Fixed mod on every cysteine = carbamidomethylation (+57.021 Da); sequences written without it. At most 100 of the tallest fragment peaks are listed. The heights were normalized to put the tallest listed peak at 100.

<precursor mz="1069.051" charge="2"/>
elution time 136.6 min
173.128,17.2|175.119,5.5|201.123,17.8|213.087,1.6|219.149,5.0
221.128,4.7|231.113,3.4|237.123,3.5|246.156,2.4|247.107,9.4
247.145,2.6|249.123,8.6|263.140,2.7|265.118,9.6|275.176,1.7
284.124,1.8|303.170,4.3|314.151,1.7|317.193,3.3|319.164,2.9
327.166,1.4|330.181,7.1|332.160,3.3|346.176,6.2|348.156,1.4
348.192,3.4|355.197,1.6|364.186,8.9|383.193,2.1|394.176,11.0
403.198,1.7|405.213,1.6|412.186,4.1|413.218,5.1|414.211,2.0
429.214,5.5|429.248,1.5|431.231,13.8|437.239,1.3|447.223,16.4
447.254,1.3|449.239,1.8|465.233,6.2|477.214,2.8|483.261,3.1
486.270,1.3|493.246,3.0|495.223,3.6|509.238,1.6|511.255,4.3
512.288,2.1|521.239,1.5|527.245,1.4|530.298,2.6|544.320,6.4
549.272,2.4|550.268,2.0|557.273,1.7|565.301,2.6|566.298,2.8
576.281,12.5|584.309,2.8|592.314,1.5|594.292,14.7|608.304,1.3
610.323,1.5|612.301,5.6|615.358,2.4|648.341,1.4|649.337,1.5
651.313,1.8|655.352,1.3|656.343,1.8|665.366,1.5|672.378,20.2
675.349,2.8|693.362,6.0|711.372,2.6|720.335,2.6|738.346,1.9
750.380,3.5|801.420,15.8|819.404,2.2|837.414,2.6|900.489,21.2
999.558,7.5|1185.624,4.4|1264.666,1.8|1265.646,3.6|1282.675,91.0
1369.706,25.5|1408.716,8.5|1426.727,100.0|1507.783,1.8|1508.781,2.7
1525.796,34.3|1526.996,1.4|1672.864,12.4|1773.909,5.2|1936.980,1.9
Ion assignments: y1 (175.119) | y2 (246.156) | y3 (317.193) | y4 (431.231) | y5 (544.320) | y6 (615.358) | y7 (672.378) | y8 (801.420) | y9 (900.489) | y10 (999.558) | y12 (1185.624) | y13 (1282.675) | y14 (1369.706) | y15 (1426.727) | y16 (1525.796) | y17 (1672.864) | y18 (1773.909) | y19 (1936.980) | b2 (201.123) | b3 (364.186) | b4 (465.233) | b5 (612.301) | b6 (711.372) | y4-NH3 (414.211) | y7-NH3 (655.352) | y12-H2O²⁺ (584.309) | y13-H2O (1264.666) | y13-NH3 (1265.646) | y15-H2O (1408.716) | y16-H2O (1507.783) | y16-NH3 (1508.781) | b3-H2O (346.176) | b4-H2O (447.223) | b5-H2O (594.292) | b6-H2O (693.362) | b7-H2O (750.380) | b8-H2O (837.414) | a2 (173.128) | a4 (437.239) | internal PD (213.087) | internal FV-CO (219.149) | internal TF-CO (221.128) | internal TF-H2O (231.113) | internal YT-CO (237.123) | internal YT-H2O (247.107) | internal FV (247.145) | internal TF (249.123) | internal VY (263.140) | internal YT (265.118) | internal PDA (284.124) | internal TFV-H2O (330.181) | internal TFV (348.192) | internal PDAV (383.193) | internal YTF-H2O (394.176) | internal TFVG (405.213) | internal YTF (412.186) | internal VYTF (511.255)
Possible sequences:
1. TVYTFVGSPDAVVEGALNAAR, almost certain, 99%
Molecular formula: C95H149N25O31 | Cleavages seen: 18 of 20 | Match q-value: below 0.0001 | Precursor neutral mass: 2136.087 Da | Order not fixed by the main ion series: T1-V2, D10-A11

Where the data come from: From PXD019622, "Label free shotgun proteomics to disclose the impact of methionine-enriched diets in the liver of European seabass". The specimen is from Dicentrarchus labrax. Sample details: material: liver; time: 85 days of feeding. The digestion used trypsin. The peptides were measured on Q Exactive.